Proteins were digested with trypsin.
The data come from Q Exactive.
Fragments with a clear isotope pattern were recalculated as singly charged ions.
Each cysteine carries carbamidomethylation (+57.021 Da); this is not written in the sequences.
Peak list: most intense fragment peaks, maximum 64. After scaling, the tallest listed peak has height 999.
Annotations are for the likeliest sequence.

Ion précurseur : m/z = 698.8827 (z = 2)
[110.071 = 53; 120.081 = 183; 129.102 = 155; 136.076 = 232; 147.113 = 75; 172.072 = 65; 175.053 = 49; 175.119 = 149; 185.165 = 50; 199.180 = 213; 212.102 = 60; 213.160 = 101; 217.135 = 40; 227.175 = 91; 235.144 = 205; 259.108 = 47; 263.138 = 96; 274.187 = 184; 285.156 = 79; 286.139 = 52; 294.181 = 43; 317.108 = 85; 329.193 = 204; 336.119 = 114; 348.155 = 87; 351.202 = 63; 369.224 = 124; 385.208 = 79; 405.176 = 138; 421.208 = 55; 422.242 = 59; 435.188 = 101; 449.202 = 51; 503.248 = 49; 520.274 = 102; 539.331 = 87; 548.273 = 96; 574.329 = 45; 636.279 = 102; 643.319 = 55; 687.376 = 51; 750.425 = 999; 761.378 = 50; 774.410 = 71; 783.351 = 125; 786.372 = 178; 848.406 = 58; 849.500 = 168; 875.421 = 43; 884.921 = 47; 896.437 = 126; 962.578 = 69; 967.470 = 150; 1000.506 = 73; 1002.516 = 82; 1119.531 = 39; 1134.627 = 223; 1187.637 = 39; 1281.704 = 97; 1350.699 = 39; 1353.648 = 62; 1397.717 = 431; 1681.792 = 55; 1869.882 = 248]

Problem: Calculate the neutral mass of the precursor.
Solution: From (m/z − 1.00728) × 2 we get 1395.751 Da.

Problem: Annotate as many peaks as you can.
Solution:
ion	m/z
imm. Y	136.08
y1	175.12
a2	235.14
b2	263.14
internal-GDI	286.14
y3	329.19
internal-YGD	336.12
internal-GDIV	385.21
internal-PNPI	422.24
b4	435.19
internal-YGDI	449.20
a5	520.27
y5	539.33
b5	548.27
y7	750.43
y8	849.50
y9	962.58
y11	1134.63

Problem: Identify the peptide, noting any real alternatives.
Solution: {"VYGDIVPNPIPGR": "confident, 99%"}

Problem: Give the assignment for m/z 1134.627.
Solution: Ion: y11. m/z: 1134.627. Corresponds to the last 11 residues (GDIVPNPIPGR), charge 1+.